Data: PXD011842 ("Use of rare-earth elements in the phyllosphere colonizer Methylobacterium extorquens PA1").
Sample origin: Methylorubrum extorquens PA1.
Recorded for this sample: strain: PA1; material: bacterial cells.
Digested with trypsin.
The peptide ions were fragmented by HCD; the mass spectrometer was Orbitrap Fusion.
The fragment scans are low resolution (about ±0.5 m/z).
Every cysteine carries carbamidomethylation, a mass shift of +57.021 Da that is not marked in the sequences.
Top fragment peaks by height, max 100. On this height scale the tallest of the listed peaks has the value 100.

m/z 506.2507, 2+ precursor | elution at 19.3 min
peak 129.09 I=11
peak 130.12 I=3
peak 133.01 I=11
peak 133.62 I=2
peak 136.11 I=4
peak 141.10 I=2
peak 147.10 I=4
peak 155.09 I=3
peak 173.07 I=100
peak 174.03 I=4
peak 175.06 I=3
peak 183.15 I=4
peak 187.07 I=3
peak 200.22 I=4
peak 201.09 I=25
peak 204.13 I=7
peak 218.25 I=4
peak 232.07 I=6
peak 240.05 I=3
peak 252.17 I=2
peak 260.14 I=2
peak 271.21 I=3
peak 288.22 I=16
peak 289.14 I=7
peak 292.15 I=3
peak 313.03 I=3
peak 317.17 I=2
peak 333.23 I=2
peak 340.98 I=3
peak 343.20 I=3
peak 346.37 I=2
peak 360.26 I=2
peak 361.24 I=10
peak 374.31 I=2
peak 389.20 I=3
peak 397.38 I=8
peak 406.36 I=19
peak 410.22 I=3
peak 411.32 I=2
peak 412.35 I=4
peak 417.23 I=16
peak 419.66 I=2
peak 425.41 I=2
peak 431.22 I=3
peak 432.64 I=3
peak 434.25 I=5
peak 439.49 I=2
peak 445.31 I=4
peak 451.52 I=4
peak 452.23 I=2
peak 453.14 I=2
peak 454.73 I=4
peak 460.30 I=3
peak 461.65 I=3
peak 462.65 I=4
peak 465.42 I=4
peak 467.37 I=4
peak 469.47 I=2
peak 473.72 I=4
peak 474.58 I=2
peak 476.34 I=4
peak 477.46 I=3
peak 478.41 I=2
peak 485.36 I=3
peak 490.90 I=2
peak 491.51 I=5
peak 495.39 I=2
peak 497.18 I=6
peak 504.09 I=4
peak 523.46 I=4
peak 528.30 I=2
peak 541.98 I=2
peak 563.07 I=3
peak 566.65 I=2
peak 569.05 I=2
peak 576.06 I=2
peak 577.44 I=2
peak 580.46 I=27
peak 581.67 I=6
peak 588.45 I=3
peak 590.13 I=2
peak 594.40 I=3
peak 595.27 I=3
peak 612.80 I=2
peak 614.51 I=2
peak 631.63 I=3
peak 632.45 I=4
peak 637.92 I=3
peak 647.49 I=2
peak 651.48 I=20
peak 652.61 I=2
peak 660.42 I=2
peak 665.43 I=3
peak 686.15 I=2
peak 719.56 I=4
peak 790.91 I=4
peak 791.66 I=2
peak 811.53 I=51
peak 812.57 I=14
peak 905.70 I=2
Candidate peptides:
1) TVCAYGAAAK: 99%
Mods: only the fixed ones | Chemical formula: C43H70N12O14S | Theoretical neutral mass: 1010.4855 Da | Precursor mass error: +1.3 ppm | Share of listed intensity explained: 53% | Cleavages seen: 7 of 9 | Stretches of unproven order: T1-V2
Interpreted peaks:
129.09: y1-H2O
136.11: Imm-Y
147.10: y1
173.07: a2
183.15: b2-H2O
201.09: b2
218.25: y2
333.23: a3
360.26: y4
361.24: b3
406.36: y8++
417.23: y5
580.46: y6
651.48: y7
652.61: y7 iso1
811.53: y8
812.57: y8 iso1